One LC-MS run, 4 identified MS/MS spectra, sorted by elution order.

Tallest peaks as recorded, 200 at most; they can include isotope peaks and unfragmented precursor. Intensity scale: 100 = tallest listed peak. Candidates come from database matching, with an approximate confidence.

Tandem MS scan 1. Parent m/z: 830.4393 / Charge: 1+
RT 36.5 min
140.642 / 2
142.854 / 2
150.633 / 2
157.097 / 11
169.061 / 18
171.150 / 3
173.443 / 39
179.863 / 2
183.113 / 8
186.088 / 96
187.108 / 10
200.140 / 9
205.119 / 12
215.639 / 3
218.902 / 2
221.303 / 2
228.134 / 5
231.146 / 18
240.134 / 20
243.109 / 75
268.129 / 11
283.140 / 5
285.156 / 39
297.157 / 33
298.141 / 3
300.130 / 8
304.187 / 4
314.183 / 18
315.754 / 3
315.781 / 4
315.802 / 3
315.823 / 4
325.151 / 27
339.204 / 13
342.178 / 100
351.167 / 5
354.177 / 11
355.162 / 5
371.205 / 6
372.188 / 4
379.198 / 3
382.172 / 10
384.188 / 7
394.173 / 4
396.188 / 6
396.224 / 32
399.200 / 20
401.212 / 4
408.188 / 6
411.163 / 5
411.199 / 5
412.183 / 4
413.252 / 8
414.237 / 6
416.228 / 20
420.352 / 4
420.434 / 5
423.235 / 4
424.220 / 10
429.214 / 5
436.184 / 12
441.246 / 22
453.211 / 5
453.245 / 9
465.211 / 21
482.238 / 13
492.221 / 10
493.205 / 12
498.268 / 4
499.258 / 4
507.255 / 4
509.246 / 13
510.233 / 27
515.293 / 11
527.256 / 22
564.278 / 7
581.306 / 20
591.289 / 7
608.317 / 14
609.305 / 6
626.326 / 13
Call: GQVGGQVSV, probability 99%
Molecular formula: C34H59N11O13; Precursor error: +3.2 ppm
Peak identities: 186.088 b2 | 187.108 y2-H2O | 205.119 y2 | 243.109 int(GGQ) | 285.156 b3 | 304.187 y3 | 314.183 a4 | 325.151 b4-NH3 | 342.178 b4 | 371.205 a5 | 372.188 int(GQVS) | 382.172 b5-NH3 | 399.200 b5 | 414.237 y4-H2O | 509.246 b6-H2O | 510.233 b6-NH3 | 527.256 b6 | 608.317 b7-H2O | 609.305 b7-NH3 | 626.326 b7

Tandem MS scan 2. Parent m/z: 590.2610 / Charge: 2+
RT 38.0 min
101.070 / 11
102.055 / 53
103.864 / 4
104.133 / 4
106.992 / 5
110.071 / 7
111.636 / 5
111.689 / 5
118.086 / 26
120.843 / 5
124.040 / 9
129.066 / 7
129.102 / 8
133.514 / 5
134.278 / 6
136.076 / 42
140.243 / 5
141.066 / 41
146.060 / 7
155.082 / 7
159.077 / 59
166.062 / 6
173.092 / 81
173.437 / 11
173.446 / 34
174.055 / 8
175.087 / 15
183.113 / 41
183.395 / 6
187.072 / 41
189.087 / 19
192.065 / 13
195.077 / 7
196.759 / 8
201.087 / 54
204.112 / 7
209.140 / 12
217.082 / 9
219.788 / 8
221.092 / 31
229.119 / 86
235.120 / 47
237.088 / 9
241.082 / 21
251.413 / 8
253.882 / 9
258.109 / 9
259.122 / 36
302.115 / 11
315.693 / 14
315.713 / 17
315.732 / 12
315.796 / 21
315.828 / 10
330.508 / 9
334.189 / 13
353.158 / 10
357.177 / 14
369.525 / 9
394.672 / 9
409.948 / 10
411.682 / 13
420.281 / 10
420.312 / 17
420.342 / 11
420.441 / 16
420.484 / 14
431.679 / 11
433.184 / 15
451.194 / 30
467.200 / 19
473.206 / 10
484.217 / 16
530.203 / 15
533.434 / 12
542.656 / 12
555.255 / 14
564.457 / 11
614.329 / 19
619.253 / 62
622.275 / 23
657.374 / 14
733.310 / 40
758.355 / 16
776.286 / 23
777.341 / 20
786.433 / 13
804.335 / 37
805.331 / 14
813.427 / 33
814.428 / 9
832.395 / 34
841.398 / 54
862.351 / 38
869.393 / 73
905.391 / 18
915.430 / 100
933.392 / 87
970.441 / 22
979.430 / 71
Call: AEM[Oxidation]DRWQEV, probability 98%
Molecular formula: C49H74N14O18S; Precursor error: +4.1 ppm
Peak identities: 101.070 Q immonium | 102.055 E immonium | 118.086 y1 | 173.092 a2 | 201.087 b2 | 229.119 y2-H2O | 357.177 y3-H2O | 467.200 b7²⁺ | 555.255 b5-CH4SO | 619.253 b5 | 832.395 y6 | 869.393 b7-CH4SO | 905.391 a7 | 915.430 y7-CH4SO | 933.392 b7 | 979.430 y7

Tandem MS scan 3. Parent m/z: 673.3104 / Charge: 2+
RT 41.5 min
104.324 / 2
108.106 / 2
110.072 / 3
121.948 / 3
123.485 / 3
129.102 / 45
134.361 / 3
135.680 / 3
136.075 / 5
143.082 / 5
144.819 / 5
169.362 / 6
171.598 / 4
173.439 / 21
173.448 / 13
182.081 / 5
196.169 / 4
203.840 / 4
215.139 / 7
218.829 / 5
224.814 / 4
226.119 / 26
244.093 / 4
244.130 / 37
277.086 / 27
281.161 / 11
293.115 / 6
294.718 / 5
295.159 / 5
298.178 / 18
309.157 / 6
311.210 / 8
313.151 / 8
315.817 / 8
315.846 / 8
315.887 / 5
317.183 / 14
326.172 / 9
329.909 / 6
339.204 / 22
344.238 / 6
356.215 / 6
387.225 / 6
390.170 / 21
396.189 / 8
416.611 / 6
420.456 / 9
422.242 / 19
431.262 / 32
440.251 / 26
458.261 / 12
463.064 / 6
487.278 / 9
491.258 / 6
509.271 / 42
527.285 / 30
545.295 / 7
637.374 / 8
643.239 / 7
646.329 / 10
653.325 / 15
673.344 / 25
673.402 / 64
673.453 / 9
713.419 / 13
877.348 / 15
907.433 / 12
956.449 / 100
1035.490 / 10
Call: M[Oxidation]EIPRTYQEY, probability 98%
Molecular formula: C59H88N14O20S; Precursor error: +3.2 ppm
Peak identities: 136.075 Y immonium | 182.081 y1 | 277.086 b2 | 293.115 y2-H2O | 326.172 b3-CH4SO | 390.170 b3 | 646.329 int(PRTYQ) | 907.433 b7 | 956.449 y7 | 1035.490 b8

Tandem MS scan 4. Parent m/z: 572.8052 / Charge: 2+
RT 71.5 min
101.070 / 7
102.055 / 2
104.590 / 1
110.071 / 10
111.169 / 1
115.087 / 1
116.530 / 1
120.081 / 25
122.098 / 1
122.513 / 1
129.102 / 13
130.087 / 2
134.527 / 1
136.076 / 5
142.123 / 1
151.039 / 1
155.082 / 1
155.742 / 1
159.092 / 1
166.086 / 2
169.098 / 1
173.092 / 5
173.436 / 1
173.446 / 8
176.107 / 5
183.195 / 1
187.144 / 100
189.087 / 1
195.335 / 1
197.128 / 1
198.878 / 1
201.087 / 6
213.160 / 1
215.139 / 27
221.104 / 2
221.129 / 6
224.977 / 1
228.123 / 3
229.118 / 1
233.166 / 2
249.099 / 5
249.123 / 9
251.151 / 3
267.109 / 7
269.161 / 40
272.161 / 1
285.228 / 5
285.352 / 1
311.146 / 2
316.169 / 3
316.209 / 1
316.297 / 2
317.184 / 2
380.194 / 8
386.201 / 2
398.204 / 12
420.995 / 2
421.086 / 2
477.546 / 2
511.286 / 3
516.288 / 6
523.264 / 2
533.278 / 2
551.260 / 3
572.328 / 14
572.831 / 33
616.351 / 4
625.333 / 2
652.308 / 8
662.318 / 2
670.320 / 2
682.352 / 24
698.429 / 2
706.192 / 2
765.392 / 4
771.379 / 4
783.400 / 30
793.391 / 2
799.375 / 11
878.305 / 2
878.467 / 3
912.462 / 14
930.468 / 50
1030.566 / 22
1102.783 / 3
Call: TLFTGNLEHL, probability 99%
Molecular formula: C52H81N13O16; Precursor error: +3.0 ppm
Peak identities: 102.055 E immonium | 110.071 H immonium | 120.081 F immonium | 187.144 a2 | 197.128 b2-H2O | 215.139 b2 | 221.129 int(FT-CO) | 249.099 int(EH-H2O) | 249.123 int(FT) | 251.151 y2-H2O | 267.109 int(EH) | 269.161 y2 | 380.194 y3-H2O | 386.201 int(TGNL) | 398.204 y3 | 511.286 y4 | 625.333 y5 | 682.352 y6 | 765.392 y7-H2O | 783.400 y7 | 912.462 y8-H2O | 930.468 y8

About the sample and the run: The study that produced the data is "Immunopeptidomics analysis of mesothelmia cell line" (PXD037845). The sample comes from Homo sapiens. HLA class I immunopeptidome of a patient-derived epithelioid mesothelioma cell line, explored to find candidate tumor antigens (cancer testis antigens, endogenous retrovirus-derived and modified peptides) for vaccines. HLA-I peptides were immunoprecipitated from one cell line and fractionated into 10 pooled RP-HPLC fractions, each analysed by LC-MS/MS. The peptides were analyzed without enzymatic digestion. Mass spectrometer used: Orbitrap Fusion.